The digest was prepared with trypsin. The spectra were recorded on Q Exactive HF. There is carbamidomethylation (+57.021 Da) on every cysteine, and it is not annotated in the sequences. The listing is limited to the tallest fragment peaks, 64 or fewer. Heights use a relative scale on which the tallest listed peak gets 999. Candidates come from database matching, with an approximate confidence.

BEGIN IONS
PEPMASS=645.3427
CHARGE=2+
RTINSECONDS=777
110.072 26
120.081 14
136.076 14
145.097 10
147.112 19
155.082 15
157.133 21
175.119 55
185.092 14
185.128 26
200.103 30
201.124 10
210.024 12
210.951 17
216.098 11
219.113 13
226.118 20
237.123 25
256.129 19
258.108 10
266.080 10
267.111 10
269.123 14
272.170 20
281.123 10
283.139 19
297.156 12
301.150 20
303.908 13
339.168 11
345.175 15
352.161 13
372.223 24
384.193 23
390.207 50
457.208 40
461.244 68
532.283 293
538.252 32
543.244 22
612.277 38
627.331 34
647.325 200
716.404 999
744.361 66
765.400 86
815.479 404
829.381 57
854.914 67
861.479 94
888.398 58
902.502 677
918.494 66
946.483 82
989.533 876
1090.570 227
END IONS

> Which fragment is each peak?
175.119 -> y1 +R; 390.207 -> y4 +GSA; 461.244 -> y5 +A; 532.283 -> y6 +A; 716.404 -> y8 +AI; 815.479 -> y9 +V; 902.502 -> y10 +S; 989.533 -> y11 +S; 1090.570 -> y12 +T; 200.103 -> b3 +GAA; 301.150 -> b4 +T; 283.139 -> b4-H2O; 457.208 -> b6-H2O; 157.133 -> AI-CO internal; 185.128 -> AI internal; 216.098 -> AGS internal; 345.175 -> SSVA internal

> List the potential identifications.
{"GAATSSVAIAAGSAR": "near certain, 99%"}

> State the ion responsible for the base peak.
Peak m/z 716.404 -> y8: the last 8 residues (AIAAGSAR), charge 1+.